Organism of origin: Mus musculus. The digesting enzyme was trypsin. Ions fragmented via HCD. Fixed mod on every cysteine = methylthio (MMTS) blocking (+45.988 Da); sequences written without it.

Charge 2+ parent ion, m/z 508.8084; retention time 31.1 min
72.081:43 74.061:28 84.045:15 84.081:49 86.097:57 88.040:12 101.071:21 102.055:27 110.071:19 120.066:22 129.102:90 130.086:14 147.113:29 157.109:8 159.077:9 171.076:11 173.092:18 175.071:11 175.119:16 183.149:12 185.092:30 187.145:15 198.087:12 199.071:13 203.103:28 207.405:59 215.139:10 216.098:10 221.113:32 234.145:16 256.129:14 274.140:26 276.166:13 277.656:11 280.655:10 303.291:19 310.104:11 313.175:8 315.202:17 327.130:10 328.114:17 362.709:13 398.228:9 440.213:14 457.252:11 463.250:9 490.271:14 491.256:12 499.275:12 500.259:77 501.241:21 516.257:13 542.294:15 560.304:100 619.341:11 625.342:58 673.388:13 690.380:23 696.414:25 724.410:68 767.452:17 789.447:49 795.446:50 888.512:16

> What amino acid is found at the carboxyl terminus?
Arginine (R).

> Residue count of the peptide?
Length: 9 residues.

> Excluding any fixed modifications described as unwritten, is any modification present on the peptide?
None.

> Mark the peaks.
imm(V) 72.081
imm(T) 74.061
imm(E-H2O) 84.045
imm(K-NH3) 84.081
imm(L/I) 86.097
imm(E) 102.055
y1-H2O 157.109
y1 175.119
y2 276.166
y5 619.341
y6 690.380
y7 789.447
y8 888.512

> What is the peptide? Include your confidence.
KVVAITETR
How sure: 0.99

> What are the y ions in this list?
y1, y2, y5, y6, y7 and y8.

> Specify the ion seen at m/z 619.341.
m/z 619.341 corresponds to y5, i.e. the last 5 residues (ITETR), charge 1+.

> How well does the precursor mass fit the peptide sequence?
The expected m/z is 508.8086, making the error -0.3 ppm.

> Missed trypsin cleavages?
missed=1; after K1.